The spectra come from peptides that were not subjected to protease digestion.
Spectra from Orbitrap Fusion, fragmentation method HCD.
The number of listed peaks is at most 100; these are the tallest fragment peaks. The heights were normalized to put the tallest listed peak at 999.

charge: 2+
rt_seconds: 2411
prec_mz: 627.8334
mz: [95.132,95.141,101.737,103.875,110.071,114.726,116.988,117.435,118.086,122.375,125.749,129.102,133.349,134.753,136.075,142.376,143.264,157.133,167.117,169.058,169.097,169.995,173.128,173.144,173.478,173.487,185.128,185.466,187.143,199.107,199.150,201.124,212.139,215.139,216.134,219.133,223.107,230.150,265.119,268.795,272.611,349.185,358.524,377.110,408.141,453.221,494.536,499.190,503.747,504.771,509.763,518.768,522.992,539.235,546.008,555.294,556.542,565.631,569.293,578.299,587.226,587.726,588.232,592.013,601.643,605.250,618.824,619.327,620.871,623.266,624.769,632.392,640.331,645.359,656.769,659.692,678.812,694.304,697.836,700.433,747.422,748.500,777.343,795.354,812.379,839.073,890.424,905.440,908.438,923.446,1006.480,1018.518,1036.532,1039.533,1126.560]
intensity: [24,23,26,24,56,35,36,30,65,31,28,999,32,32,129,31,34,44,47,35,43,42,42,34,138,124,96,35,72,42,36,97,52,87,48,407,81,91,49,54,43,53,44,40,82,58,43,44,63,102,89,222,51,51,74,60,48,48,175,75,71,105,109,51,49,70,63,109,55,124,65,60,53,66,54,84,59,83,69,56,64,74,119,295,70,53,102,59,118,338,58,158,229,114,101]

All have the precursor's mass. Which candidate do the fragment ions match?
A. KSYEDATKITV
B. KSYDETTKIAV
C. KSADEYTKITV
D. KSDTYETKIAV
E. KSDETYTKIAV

A = KSYEDATKITV. Matching b and y ions: 14 for A, 7 for B, 11 for C, 5 for D and 5 for E.

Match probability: 99%
Fragment annotation: 118.086 y1; 136.075 imm Y; 199.107 b2-17; 201.124 y2-18; 216.134 b2; 219.133 y2; 408.141 internal YED; 453.221 b8-18(2+); 509.763 b9-18(2+); 518.768 b9(2+); 569.293 b10(2+); 605.250 b5-18; 618.824 precursor-18(2+); 623.266 b5; 632.392 y6; 694.304 b6; 747.422 y7; 777.343 b7-18; 795.354 b7; 905.440 b8-18; 923.446 b8; 1018.518 b9-18; 1036.532 b9; 1039.533 y9; 1126.560 y10